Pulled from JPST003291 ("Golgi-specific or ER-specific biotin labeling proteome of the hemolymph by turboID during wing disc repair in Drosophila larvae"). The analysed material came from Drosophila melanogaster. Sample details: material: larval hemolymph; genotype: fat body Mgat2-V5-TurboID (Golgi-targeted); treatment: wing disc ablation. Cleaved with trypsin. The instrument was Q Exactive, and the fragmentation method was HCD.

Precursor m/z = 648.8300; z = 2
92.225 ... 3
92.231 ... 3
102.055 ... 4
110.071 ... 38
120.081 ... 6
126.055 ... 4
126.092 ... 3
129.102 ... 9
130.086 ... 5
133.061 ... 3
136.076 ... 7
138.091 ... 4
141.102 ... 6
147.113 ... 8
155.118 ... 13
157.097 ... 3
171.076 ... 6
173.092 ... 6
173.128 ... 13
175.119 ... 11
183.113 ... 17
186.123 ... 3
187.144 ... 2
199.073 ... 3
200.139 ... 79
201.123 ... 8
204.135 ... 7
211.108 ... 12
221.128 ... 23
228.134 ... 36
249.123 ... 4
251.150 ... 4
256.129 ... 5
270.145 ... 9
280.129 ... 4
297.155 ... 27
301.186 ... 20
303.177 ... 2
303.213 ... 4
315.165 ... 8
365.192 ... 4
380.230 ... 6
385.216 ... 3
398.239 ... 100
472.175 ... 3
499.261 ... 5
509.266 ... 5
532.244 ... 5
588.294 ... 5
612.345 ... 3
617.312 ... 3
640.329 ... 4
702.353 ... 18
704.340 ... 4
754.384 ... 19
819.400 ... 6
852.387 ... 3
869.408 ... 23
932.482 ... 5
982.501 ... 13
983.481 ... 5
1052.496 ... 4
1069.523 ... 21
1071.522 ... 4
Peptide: NLSLDGGNQPPGK
Confidence: confident
Alternative assignments: none found
PTMs: none
Elemental formula: C54H89N17O20
Precursor mass error: -1.2 ppm
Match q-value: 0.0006
From protein: Tequila, isoform G (teq, Q9VSU2)
Species: Drosophila melanogaster
Observed mass: 1295.645 Da
Specificity: one end was not made by the enzyme
Stretches of unproven order: N1-L2, G6-Q9
Peak labels: y1-18 = 129.10, y1-17 = 130.09, y1 = 147.11, internal LS-28 = 173.13, internal LS-18 = 183.11, y2-18 = 186.12, a2 = 200.14, internal LS = 201.12, y2 = 204.14, b2-17 = 211.11, b2 = 228.13, b3-18 = 297.16, y3 = 301.19, b3 = 315.17, y4-18 = 380.23, y4 = 398.24, y5-17 = 509.27, y8 = 754.38, y9-17 = 852.39, y9 = 869.41, y10 = 982.50, y11-17 = 1052.50, y11 = 1069.52